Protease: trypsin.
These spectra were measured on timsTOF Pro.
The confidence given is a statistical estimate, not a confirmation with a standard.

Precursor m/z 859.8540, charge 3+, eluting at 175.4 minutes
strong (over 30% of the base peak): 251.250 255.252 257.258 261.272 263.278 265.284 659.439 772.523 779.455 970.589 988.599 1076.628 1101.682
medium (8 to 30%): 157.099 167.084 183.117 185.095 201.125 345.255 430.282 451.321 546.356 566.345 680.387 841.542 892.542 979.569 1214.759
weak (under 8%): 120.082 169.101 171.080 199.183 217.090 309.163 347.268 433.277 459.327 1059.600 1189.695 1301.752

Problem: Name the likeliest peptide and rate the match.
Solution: [TMTpro]-QIIISEIISSLPSIVNDK[TMTpro]
Match probability: 99%

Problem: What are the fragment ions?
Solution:
- y7, 1076.628
- b6, 988.599
- b3, 659.439
- b7, 1101.682
- b4, 772.523
- b6-H2O, 970.589
- y4, 779.455
- b5-H2O, 841.542
- y3, 680.387
- b2, 546.356
- b8, 1214.759
- y1, 451.321
- y2, 566.345
- y6, 979.569
- internal-IS, 201.125
- y5, 892.542
- b1, 433.277
- y8, 1189.695
- y7-NH3, 1059.600

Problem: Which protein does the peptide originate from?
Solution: Pumilio homolog 3 (Pum3, A0A9J7GRI4), residues 433 to 450; it is shared, with other genes numbering 2.